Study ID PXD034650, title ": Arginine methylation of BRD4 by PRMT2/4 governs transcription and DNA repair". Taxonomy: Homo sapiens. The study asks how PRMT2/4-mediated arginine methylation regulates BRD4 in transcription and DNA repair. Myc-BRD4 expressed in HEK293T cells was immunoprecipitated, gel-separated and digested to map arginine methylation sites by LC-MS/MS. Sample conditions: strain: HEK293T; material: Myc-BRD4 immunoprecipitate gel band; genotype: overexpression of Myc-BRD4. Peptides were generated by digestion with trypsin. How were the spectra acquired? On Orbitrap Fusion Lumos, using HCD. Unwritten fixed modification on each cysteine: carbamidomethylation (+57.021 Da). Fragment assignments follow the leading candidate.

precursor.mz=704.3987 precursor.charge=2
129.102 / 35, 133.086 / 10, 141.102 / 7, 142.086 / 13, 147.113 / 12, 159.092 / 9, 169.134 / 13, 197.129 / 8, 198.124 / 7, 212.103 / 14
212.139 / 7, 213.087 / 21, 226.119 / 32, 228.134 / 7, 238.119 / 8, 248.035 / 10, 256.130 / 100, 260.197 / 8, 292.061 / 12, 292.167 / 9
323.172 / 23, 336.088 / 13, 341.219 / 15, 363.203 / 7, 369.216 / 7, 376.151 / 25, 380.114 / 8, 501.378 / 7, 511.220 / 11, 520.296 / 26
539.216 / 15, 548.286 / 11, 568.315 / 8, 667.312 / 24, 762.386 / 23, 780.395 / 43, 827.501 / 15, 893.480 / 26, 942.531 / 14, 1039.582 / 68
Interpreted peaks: 147.113 -> y1, 260.197 -> y2, 501.378 -> y4, 827.501 -> y6, 942.531 -> y7, 1039.582 -> y8, 520.296 -> y8²⁺, 142.086 -> b1, 256.130 -> b2, 369.216 -> b3, 129.102 -> y1-H2O, 238.119 -> b2-H2O, 228.134 -> a2, 341.219 -> a3, 213.087 -> int. PD, 292.167 -> int. YK, 376.151 -> int. PDY, 539.216 -> int. PDYY, 568.315 -> int. YYKI, 667.312 -> int. PDYYK, 780.395 -> int. PDYYKI
Suggested sequence: (fo)-LNLPDYYKIIK, probability 80%; anything else, probability 20%